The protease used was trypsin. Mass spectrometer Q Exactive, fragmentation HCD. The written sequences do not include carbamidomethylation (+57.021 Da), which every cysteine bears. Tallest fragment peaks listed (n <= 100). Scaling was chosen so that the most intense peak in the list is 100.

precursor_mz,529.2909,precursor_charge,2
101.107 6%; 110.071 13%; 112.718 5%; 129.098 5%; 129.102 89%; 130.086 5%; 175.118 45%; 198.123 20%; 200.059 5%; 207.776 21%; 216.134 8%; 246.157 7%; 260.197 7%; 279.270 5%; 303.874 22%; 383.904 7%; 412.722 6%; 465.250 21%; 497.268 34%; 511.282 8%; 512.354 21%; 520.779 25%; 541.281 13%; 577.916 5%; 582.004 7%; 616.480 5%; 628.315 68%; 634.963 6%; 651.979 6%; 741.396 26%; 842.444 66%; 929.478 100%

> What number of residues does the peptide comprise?
Its length is 9 residues.

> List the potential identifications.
{"KSTLSTHQR": 0.99}

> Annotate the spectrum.
a1	101.107
Imm-H	110.071
y1	175.118
b2-H2O	198.123
b2	216.134
y7-H2O++	412.722
prec-NH3++	520.779
y4	541.281
y5	628.315
y6	741.396
y7	842.444
y8	929.478